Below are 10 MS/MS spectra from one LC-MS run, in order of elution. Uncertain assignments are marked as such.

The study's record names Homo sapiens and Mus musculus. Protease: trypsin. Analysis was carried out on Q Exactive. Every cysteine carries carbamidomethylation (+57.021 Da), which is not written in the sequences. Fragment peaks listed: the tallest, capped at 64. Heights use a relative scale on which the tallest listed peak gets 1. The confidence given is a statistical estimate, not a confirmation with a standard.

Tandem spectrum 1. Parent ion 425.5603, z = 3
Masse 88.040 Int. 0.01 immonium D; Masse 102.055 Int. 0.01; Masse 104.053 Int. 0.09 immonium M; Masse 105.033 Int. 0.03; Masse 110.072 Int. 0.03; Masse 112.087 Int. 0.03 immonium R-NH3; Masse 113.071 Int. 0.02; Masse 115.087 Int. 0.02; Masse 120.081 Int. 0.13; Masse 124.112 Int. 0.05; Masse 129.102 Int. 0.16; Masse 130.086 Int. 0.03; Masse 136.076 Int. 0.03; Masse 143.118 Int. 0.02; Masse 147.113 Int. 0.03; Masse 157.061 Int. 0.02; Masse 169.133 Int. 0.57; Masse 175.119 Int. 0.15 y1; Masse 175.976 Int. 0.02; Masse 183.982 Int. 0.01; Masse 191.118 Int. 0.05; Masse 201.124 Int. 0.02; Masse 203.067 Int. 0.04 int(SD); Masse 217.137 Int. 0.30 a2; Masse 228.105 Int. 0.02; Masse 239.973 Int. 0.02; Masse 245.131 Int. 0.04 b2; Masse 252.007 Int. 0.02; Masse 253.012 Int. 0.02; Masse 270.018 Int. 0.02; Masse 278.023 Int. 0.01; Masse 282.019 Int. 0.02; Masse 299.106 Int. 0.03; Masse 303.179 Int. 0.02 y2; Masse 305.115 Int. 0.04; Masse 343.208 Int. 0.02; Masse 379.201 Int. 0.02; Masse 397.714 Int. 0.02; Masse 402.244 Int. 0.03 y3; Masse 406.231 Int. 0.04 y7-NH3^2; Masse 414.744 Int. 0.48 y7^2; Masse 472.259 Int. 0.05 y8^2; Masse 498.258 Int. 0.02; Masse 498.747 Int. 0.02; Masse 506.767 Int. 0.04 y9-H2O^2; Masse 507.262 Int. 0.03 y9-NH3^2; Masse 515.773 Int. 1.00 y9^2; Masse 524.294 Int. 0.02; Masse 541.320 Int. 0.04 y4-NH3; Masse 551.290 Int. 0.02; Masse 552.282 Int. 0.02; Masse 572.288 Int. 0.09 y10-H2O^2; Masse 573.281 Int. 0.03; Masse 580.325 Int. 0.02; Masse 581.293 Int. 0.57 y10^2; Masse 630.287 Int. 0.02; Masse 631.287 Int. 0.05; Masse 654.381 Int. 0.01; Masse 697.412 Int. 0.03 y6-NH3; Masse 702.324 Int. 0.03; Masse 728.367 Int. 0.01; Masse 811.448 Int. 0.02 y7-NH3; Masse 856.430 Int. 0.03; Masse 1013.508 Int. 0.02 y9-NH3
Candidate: LMSDNGVRVQR, confident, 99%

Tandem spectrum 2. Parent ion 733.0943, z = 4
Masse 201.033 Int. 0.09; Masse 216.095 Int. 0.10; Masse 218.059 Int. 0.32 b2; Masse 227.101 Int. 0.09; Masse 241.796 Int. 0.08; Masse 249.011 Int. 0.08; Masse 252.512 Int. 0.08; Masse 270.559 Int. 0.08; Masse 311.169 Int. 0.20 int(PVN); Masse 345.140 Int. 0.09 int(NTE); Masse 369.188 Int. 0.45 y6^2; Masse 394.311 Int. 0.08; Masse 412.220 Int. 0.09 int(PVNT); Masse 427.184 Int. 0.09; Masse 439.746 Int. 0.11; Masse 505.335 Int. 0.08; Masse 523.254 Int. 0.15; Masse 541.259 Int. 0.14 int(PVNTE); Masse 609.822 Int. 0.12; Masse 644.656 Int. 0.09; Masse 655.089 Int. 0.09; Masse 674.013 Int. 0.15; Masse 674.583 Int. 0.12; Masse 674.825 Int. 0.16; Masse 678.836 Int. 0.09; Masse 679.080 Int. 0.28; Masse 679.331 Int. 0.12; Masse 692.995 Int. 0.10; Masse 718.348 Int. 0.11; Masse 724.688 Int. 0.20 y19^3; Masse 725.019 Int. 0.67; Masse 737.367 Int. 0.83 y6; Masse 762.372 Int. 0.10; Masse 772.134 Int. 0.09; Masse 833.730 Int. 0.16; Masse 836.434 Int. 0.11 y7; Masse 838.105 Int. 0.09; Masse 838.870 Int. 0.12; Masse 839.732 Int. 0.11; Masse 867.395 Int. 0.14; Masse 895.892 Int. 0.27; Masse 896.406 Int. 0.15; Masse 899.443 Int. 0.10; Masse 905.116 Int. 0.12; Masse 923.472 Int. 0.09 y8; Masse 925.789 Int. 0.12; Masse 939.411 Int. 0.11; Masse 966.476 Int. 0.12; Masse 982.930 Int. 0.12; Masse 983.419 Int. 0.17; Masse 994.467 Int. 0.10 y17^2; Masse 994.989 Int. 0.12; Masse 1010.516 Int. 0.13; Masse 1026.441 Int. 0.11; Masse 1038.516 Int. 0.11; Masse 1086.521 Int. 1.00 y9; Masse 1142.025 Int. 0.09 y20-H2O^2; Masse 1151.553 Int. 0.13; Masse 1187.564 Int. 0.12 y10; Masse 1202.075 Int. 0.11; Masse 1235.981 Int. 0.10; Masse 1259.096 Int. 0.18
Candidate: GCPVNTEPSGPTCEKKTYSVPAHQER, fairly confident, 90%

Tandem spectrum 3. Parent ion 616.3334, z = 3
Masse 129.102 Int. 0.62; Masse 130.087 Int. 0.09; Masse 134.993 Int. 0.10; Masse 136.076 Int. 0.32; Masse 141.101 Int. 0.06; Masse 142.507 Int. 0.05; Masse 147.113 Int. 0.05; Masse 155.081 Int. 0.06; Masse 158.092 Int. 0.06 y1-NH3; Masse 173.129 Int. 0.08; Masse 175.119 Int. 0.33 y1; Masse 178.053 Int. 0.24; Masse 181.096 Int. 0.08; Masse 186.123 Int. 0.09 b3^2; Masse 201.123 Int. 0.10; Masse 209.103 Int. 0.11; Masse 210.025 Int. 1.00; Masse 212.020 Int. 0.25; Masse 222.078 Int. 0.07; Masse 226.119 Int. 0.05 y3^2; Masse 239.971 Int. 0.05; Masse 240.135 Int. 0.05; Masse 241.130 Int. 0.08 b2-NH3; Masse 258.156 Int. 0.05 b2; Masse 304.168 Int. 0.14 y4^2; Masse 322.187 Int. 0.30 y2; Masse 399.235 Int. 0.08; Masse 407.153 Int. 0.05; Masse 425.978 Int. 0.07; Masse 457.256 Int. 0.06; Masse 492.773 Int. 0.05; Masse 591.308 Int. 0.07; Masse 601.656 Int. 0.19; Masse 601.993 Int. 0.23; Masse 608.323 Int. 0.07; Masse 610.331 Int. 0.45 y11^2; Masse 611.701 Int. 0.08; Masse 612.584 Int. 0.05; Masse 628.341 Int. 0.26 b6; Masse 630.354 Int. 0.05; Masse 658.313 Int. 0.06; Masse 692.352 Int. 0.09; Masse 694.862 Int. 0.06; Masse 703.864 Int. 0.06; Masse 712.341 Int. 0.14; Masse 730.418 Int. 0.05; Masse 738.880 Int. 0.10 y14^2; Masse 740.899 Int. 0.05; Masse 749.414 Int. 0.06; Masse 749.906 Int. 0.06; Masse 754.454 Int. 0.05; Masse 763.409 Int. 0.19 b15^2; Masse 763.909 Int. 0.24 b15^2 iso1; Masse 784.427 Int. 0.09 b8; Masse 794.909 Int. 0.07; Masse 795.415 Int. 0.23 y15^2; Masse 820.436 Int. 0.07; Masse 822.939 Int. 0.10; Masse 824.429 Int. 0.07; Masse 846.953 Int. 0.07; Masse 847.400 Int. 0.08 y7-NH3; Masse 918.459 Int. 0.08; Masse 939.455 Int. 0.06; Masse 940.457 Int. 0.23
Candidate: TRLAADVGKAGAEREFR, confident, 99%

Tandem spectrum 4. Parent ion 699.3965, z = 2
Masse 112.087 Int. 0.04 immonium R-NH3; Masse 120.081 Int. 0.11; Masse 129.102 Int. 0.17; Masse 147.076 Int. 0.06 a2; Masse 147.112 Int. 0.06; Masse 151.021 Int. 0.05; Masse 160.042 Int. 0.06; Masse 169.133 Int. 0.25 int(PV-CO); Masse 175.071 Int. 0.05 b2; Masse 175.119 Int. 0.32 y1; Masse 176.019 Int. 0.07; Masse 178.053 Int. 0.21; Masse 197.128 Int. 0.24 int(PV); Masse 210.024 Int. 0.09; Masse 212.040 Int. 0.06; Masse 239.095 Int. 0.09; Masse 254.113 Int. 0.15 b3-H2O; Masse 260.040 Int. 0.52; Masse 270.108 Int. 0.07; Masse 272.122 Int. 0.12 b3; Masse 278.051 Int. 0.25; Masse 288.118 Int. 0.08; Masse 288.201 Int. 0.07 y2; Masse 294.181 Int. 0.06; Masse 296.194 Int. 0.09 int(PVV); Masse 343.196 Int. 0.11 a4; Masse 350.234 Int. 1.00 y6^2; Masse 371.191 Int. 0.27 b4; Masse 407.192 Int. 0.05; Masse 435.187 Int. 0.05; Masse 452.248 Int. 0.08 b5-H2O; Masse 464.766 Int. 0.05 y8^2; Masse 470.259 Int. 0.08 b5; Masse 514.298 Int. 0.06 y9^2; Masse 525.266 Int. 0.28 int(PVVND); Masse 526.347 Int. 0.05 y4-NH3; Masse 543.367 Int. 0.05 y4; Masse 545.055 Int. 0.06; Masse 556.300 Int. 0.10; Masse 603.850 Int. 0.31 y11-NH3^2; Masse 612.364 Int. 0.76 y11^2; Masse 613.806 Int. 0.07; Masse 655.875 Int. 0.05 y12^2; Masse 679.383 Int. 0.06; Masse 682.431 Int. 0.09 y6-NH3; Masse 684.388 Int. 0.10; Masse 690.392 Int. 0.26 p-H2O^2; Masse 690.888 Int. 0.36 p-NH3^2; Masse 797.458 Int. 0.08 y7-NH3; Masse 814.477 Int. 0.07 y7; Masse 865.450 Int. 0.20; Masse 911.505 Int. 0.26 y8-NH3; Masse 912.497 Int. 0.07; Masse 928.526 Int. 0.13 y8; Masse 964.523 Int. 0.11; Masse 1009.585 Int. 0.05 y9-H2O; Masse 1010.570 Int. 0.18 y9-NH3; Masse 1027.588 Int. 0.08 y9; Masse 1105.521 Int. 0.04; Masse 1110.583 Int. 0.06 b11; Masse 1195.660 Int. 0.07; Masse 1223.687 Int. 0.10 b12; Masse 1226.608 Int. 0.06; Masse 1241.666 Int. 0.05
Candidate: SSPVVNDGVVRLR, confident, 99%

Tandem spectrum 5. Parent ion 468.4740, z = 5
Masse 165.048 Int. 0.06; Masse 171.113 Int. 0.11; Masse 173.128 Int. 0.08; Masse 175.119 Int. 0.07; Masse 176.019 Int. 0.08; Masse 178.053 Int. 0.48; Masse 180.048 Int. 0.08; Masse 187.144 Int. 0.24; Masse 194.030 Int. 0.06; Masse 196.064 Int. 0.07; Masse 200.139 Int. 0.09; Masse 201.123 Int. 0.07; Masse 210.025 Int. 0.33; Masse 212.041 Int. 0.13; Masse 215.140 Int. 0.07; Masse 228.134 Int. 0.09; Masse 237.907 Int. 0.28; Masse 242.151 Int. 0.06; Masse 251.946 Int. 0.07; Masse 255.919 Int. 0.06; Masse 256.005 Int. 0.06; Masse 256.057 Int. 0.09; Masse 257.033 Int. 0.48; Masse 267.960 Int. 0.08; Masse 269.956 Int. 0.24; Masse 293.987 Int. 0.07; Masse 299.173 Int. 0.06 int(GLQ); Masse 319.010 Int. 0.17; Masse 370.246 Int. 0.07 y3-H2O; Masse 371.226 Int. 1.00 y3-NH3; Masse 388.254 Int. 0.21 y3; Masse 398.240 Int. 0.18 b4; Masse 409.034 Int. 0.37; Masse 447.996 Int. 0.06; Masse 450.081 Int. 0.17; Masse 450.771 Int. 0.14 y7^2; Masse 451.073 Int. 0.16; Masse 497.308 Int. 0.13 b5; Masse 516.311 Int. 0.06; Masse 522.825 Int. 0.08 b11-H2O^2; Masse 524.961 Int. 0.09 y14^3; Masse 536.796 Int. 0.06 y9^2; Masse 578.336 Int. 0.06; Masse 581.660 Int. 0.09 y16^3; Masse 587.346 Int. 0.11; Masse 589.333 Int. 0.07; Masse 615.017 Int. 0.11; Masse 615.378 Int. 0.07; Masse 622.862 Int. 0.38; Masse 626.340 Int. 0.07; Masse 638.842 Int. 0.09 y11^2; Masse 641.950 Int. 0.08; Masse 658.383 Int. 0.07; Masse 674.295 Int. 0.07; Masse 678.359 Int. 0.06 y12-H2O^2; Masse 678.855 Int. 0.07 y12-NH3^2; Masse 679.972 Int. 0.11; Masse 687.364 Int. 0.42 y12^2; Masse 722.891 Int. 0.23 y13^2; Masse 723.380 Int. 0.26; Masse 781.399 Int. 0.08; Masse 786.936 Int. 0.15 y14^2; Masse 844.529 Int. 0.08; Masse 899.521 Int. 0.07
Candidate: VGLQVVAVKAPGFGDNRKNQLK, fairly confident, 90%

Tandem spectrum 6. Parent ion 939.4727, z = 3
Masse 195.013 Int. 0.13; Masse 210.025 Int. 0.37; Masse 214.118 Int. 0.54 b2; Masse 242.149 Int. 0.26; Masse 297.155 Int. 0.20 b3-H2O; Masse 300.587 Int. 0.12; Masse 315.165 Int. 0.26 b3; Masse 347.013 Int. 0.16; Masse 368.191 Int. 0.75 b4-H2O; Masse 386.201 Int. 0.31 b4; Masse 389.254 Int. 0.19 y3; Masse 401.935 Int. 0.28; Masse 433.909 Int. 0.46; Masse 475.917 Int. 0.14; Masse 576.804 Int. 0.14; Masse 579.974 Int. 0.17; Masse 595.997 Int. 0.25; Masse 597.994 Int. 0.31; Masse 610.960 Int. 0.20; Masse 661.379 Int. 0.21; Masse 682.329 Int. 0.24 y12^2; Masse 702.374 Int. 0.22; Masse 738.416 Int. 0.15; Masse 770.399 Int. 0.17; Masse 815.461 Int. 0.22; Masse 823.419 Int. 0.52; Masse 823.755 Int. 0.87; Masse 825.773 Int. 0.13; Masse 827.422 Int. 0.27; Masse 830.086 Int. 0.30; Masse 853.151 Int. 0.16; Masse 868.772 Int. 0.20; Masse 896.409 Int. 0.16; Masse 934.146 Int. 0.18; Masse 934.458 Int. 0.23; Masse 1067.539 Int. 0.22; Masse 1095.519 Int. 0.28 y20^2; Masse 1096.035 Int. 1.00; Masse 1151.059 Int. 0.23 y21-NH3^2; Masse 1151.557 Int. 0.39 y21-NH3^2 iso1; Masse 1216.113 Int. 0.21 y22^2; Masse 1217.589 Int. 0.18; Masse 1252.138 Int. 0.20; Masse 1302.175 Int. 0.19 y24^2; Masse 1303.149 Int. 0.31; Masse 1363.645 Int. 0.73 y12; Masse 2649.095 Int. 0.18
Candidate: NVTAIQGPGGKWMIPSEAKESMDKNK, tentative, 60%

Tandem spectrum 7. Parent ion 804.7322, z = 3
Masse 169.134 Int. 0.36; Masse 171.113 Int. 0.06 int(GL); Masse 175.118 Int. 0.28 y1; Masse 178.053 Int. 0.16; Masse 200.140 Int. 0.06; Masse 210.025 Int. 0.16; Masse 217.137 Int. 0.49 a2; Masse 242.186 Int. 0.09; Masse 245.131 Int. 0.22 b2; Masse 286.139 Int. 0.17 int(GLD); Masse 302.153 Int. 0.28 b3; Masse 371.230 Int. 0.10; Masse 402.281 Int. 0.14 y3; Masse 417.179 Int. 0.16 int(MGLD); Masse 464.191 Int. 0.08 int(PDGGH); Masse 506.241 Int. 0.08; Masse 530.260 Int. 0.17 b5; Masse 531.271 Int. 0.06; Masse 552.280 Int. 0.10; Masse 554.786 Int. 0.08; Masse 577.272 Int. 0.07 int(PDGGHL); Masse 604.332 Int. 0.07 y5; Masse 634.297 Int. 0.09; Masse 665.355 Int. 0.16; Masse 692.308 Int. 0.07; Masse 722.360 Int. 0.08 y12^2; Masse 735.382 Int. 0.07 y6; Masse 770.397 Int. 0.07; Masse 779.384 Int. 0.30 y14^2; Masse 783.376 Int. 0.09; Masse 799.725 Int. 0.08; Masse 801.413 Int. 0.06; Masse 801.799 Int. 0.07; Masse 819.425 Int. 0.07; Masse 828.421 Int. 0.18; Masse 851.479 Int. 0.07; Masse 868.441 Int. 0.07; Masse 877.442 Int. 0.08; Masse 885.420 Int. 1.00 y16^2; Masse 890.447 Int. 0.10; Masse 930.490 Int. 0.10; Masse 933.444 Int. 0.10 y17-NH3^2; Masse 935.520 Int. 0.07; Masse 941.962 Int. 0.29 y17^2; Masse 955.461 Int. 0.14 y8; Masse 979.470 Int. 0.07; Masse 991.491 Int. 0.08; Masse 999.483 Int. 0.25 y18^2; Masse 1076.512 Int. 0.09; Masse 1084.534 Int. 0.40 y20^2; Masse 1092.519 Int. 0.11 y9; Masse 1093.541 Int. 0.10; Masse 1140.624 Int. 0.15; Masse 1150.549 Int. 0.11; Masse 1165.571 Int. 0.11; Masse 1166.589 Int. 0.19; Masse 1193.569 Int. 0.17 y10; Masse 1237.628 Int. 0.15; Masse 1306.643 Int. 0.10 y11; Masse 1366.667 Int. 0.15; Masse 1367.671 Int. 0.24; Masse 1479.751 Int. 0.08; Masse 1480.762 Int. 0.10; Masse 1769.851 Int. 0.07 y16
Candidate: IMGLDLPDGGHLTHGYMSDVKR, confident, 99%

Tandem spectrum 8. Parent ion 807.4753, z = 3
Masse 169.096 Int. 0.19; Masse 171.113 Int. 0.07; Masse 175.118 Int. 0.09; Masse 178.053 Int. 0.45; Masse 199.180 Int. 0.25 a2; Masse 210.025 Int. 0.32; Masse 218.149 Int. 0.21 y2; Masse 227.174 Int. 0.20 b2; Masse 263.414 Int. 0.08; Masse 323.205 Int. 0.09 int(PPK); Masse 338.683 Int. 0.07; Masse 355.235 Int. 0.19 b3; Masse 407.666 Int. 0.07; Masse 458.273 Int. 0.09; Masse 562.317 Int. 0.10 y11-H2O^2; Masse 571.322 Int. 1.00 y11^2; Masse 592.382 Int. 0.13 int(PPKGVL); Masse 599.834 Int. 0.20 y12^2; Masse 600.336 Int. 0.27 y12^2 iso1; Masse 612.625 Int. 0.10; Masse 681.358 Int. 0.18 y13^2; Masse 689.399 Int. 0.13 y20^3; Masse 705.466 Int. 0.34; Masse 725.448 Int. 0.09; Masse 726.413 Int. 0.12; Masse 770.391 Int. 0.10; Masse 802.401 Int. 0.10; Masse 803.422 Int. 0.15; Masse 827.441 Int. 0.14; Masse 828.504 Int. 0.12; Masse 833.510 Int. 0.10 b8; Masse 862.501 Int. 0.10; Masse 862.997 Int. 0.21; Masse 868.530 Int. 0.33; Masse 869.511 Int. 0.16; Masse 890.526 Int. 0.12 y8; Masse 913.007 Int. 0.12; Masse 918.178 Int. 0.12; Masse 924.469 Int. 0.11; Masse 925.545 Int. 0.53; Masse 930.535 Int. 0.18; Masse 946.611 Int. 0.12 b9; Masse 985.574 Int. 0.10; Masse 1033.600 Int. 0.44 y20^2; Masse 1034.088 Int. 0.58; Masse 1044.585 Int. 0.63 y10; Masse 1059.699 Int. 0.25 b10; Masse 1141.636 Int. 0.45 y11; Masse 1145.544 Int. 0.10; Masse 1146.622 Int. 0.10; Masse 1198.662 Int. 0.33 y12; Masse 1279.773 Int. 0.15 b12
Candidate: LLQPPKGVLLYGPPGCGKTLIAK, fairly confident, 90%

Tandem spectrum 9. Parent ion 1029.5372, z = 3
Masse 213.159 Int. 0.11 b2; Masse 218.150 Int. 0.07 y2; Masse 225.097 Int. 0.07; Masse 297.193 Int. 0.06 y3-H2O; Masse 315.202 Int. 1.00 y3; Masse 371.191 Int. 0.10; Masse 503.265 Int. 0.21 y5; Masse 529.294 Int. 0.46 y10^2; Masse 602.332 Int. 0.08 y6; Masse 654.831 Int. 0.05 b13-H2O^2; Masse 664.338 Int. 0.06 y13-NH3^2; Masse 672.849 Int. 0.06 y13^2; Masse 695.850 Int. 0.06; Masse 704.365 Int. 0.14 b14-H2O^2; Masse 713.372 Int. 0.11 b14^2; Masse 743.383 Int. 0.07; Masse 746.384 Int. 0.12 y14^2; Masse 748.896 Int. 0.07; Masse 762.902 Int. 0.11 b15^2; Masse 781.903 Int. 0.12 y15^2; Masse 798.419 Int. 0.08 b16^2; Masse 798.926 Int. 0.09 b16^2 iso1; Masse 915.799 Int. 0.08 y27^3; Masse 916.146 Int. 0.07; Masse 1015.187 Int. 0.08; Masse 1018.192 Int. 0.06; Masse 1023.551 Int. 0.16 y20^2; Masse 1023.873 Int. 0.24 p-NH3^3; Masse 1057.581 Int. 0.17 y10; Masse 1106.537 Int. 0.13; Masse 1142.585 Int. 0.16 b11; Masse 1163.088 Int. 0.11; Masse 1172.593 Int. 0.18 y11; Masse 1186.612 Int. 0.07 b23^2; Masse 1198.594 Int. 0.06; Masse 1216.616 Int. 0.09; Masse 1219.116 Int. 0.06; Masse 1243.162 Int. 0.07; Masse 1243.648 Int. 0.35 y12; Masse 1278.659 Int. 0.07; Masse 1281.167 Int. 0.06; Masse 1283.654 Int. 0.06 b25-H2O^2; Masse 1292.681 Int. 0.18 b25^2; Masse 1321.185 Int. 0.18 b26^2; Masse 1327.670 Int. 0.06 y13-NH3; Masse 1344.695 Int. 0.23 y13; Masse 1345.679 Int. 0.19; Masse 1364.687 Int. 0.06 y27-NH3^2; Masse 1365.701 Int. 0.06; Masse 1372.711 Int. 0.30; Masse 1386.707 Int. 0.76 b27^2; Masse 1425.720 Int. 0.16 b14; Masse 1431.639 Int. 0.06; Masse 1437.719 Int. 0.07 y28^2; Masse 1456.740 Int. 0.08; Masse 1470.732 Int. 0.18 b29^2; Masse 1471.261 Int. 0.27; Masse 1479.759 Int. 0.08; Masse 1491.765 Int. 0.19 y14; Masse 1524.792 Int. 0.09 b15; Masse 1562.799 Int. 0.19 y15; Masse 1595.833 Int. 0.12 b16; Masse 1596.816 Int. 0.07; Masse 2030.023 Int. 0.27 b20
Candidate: VLENAEGARTTPSVVAFTADGERLVGMPAK, confident, 99%

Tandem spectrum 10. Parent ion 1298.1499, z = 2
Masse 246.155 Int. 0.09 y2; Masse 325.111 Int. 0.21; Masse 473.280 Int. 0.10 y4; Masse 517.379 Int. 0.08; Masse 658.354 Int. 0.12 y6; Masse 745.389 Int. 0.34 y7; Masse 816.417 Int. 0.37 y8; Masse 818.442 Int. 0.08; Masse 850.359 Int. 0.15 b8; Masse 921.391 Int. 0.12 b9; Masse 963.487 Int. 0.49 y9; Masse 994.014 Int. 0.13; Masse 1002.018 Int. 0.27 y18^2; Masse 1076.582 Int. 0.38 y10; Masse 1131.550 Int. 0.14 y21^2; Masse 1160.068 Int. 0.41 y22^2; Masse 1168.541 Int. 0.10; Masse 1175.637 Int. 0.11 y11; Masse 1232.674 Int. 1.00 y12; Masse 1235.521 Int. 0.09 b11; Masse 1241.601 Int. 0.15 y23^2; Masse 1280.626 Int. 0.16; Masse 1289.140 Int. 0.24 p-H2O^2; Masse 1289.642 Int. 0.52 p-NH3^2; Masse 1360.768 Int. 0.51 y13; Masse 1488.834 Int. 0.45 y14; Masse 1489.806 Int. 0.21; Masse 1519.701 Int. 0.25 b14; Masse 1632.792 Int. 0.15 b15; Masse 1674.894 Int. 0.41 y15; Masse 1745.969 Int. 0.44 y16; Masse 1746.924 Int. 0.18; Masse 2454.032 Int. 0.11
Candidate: LYGSGDQEAWQKGVLFASGQNLAR, confident, 99%